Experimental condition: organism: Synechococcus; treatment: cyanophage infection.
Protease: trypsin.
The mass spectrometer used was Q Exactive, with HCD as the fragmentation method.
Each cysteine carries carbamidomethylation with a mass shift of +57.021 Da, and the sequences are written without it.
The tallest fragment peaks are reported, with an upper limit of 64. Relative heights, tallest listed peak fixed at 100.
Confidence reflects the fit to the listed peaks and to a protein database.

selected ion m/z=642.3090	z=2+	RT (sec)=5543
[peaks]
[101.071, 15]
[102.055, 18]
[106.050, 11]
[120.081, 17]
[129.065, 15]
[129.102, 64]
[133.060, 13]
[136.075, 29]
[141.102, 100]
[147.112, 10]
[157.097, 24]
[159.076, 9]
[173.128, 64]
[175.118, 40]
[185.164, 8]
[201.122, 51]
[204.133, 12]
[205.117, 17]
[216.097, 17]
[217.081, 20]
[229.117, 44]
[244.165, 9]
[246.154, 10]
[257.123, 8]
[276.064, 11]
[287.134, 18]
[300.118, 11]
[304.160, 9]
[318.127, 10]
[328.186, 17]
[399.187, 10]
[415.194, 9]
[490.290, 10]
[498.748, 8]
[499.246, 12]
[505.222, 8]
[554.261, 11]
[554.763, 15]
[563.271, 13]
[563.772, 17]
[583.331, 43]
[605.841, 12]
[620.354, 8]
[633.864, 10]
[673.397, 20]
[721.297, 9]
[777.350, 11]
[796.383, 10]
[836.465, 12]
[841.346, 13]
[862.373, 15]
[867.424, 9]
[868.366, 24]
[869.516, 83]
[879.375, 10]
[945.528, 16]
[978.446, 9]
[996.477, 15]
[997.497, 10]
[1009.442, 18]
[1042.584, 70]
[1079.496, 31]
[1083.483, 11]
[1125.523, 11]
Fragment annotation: 106.05 y1 | 205.12 y2 | 796.38 y7 | 867.42 y8 | 1083.48 y10 | 201.12 b2 | 1079.50 b10 | 978.45 y9-H2O | 399.19 b4-H2O | 173.13 a2 | 102.06 imm E | 136.08 imm Y
Hits: {"SLSEAGNKYEVS": "99%"}
Modified residues: none
Chemical formula: C54H86N14O22
Monoisotopic mass: 1282.6041 Da
Backbone bonds with an ion: 5 of 11
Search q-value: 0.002